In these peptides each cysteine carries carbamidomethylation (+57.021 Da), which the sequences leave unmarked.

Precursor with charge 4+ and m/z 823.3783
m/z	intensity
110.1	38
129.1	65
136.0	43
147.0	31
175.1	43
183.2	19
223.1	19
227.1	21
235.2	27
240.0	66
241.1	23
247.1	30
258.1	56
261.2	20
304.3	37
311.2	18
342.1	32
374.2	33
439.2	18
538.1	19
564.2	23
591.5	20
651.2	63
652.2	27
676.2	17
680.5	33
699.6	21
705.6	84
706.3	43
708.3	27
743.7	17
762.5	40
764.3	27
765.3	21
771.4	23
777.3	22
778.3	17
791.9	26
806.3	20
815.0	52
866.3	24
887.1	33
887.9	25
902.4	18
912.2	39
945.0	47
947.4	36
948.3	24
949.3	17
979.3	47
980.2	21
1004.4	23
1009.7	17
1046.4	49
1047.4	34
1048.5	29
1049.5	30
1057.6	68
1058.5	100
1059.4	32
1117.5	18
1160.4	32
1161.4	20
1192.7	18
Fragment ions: 175.1 -> y1 +R, 304.3 -> y2 +E, 564.2 -> y4 +ME, 651.2 -> y5 +S, 764.3 -> y6 +L, 680.5 -> y11^2, 887.1 -> y14^2 +SYY, 1057.6 -> y17^2 +PED, 705.6 -> y17^3, 258.1 -> b2 +EQ, 240.0 -> b2-H2O, 777.3 -> b7-H2O, 110.1 -> imm(H), 136.0 -> imm(Y), 652.2 -> y5 13C
Ranking: {"EQVGDEHIGVIPEDSYYKDQSHLSMEER": "90%"}
Monoisotopic mass: 3289.4834 Da
Cleavages seen: 9 of 27
Observed mass: 3289.484 Da

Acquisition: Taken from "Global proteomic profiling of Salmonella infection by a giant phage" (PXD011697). The biological source of the sample is Salmonella phage SPN3US. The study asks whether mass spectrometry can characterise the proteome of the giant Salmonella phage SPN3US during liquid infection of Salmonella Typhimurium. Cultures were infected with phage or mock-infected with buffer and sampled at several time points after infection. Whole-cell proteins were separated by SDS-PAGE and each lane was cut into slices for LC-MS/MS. Experimental condition: material: cells; medium: M9CA medium with glucose. Proteins were proteolysed with trypsin. Recorded on Orbitrap Fusion Lumos. Fragment m/z values are accurate only to about 0.5.